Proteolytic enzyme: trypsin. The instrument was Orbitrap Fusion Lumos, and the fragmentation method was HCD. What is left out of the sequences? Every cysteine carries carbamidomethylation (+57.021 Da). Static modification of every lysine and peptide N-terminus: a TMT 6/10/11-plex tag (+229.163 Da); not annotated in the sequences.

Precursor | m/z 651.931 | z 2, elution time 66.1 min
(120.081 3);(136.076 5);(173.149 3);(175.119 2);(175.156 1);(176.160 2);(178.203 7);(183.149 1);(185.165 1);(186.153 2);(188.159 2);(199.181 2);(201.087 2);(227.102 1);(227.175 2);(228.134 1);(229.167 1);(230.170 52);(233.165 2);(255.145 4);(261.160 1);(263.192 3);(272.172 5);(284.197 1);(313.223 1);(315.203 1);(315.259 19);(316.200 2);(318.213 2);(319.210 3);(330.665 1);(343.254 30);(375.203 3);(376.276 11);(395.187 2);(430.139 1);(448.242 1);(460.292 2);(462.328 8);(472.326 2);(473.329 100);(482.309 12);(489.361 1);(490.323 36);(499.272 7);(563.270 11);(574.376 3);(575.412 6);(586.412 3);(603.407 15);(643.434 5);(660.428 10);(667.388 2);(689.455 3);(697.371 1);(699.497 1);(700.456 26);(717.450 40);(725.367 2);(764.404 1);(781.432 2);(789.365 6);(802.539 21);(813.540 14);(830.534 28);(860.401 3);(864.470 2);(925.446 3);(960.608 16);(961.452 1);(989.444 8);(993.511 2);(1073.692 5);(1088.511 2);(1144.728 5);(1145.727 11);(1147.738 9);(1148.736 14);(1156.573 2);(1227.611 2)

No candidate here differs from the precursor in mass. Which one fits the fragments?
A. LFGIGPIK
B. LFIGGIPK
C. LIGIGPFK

Answer: B
Matched b and y ions by option: 10 for A, 13 for B and 3 for C.

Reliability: 99%
Marked peaks: 120.081 = F immonium; 228.134 = internal IGG; 230.170 = tag ion; 233.165 = internal FI-CO; 261.160 = internal FI; 315.259 = a1; 343.254 = b1; 375.203 = internal FIGG; 376.276 = y1; 462.328 = a2; 473.329 = y2; 490.323 = b2; 575.412 = a3; 586.412 = y3; 603.407 = b3; 643.434 = y4; 660.428 = b4; 689.455 = a5; 700.456 = y5; 717.450 = b5; 802.539 = a6; 813.540 = y6; 830.534 = b6; 960.608 = y7